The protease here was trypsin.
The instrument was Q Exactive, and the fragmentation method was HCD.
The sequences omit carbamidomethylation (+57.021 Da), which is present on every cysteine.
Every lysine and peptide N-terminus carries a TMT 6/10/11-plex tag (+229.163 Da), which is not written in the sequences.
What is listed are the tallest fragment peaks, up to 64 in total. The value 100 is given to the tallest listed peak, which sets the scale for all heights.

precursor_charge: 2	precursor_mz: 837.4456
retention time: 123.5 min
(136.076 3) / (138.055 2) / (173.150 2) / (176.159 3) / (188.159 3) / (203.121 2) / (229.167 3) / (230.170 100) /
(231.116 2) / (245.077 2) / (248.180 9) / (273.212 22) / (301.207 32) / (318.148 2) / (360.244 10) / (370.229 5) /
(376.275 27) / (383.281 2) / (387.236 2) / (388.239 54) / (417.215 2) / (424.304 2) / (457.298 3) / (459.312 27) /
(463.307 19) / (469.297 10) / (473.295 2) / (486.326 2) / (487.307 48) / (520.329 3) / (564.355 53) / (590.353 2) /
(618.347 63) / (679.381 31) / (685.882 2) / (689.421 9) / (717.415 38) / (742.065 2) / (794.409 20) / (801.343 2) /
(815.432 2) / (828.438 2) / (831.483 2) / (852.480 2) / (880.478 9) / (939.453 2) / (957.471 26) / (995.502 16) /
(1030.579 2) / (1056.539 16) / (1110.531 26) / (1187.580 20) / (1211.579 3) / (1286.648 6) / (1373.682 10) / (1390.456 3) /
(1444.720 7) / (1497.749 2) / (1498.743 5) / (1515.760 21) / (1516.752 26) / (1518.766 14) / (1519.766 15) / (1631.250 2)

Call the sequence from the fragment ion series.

The precursor ion (m/z 837.4456, charge 2+) has a neutral mass of 1672.877 Da.

From the C-terminus, the y series, with water plus one proton (19.018) as its origin:
y1 376.275: +357.257 = K(+229.16)
y2 463.307: +87.032 = S
y3 564.355: +101.048 = T
y4 679.381: +115.026 = D
y5 794.409: +115.028 = D
y6 957.471: +163.062 = Y
y7 1056.539: +99.068 = V
y8 1187.580: +131.041 = M
y9 1286.648: +99.068 = V
y10 1373.682: +87.034 = S
From the last y ion to the intact peptide (MH+): 300.20 = A with the terminal +229.16

Starting from a proton (1.007), the b series reads from the N-terminus:
b1 301.207: +300.200 = A with the terminal +229.16
b2 388.239: +87.032 = S
b3 487.307: +99.068 = V
b4 618.347: +131.040 = M
b5 717.415: +99.068 = V
b6 880.478: +163.063 = Y
b7 995.502: +115.024 = D
b8 1110.531: +115.029 = D
b9 1211.579: +101.048 = T
MH+ less water exceeds the last b ion by 444.29, corresponding to a gap (could be K(+229.16) + S, in either order)

The spectrum matches ASVMVYDDTSK, whose calculated mass is 1672.875 Da.

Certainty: near certain, 99%
Peak annotations: 376.275 (y1) | 463.307 (y2) | 564.355 (y3) | 679.381 (y4) | 794.409 (y5) | 957.471 (y6) | 1056.539 (y7) | 1187.580 (y8) | 1286.648 (y9) | 1373.682 (y10) | 301.207 (b1) | 388.239 (b2) | 487.307 (b3) | 618.347 (b4) | 717.415 (b5) | 880.478 (b6) | 995.502 (b7) | 1110.531 (b8) | 1211.579 (b9) | 939.453 (y6-H2O) | 370.229 (b2-H2O) | 469.297 (b3-H2O) | 273.212 (a1) | 360.244 (a2) | 459.312 (a3) | 590.353 (a4) | 689.421 (a5) | 852.480 (a6) | 828.438 (precursor-H2O^2+) | 203.121 (int VM-CO) | 231.116 (int VM) | 318.148 (int SVM) | 417.215 (int SVMV) | 136.076 (imm. Y) | 230.170 (whole tag)